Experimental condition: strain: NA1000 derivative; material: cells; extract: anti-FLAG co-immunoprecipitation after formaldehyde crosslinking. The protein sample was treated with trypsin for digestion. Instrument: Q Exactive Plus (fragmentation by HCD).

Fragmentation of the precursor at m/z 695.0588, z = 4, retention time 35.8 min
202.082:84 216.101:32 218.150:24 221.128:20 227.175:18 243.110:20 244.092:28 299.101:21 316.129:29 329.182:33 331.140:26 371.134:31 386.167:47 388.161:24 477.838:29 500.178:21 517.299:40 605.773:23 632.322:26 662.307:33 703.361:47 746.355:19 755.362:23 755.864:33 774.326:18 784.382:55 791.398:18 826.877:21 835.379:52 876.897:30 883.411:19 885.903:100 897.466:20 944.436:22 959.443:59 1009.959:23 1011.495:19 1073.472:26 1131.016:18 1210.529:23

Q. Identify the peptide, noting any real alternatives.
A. SNWEAGNTFTC[Carbamidomethyl]SVLHEGLHNHHTE
Confidence in the match: very strong, 99%

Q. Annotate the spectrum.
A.
m/z 202.08: b(2)
m/z 243.11: int AGN
m/z 316.13: int WE
m/z 371.13: b(3)-NH3
m/z 386.17: y(3)
m/z 388.16: b(3)
m/z 500.18: b(4)-NH3
m/z 605.77: y(10)++
m/z 662.31: y(11)++
m/z 746.36: y(13)-H2O++
m/z 755.36: y(13)++
m/z 755.86: y(13)++ isotope
m/z 774.33: y(6)
m/z 835.38: y(14)++
m/z 876.90: y(15)-H2O++
m/z 885.90: y(15)++
m/z 944.44: y(8)
m/z 959.44: y(16)++
m/z 1009.96: y(17)++
m/z 1073.47: y(9)
m/z 1131.02: y(20)++
m/z 1210.53: y(10)

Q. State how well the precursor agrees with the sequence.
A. The theoretical value, m/z 695.0585, yields a relative error of +0.5 ppm.

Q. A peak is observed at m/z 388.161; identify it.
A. The ion b(3) gives the peak at m/z 388.161; it corresponds to the first 3 residues (SNW), charge 1+.

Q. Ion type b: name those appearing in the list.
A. b2 and b3.

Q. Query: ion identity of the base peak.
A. The peak at m/z 885.903 is the ion y(15)++, which here means the last 15 residues (TCSVLHEGLHNHHTE), charge 2+.